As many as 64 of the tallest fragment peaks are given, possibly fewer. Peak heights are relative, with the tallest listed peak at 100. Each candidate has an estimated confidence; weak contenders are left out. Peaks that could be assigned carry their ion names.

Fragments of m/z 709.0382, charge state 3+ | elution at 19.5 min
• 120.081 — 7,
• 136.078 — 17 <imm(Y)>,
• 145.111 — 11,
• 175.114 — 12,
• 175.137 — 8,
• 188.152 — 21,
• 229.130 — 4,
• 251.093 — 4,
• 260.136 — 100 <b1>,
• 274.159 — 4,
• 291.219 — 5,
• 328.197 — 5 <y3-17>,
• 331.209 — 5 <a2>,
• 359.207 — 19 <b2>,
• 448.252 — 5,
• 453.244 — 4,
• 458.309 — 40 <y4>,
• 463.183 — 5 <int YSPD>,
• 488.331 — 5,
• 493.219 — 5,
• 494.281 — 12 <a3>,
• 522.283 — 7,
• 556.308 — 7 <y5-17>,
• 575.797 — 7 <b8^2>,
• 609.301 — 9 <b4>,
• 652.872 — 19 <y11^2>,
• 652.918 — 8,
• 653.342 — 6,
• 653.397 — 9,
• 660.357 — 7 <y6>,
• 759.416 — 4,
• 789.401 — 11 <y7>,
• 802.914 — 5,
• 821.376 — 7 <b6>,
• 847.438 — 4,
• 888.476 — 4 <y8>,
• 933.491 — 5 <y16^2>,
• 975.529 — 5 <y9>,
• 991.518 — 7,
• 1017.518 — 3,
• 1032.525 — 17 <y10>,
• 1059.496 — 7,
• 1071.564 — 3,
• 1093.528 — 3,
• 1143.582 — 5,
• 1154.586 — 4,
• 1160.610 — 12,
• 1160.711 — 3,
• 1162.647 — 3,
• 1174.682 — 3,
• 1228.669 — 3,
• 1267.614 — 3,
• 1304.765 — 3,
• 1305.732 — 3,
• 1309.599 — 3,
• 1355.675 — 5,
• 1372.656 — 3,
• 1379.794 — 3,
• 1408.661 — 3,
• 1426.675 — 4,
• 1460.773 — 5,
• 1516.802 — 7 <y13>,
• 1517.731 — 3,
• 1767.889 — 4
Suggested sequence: [iTRAQ4plex]-DVYSPDK[iTRAQ4plex]GSVESDLGLR
Probability: 99%
Mods: an iTRAQ 4-plex tag on the N-terminus and an iTRAQ 4-plex tag on K7 | Elemental formula: C86[13C]6H149N23[15N]2O32 | Calculated mass: 2124.0942 Da | Mass error: -0.7 ppm | Explained intensity: 57% | Bond coverage: 10 of 16 | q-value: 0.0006 | From protein: Glycoside hydrolase, family 32 (COLO4_30663, A0A1R3H7F2) | Residues whose order the peaks leave open: Y3-S4, P5-D6, S12-D13, L14-R17

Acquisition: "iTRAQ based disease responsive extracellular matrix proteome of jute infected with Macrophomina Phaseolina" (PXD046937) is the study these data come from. Taxon: Corchorus olitorius. Sample details: run type: fraction series; material: seedling extracellular matrix; extract: CaCl2-extracted cell wall proteins; itraq mix: uninfected control (114), Macrophomina phaseolina infected 24 h (115), 48 h (116), 96 h (117); fraction: SCX fraction 1. Proteins were cut into peptides with trypsin. Analysis was carried out on TripleTOF 6600.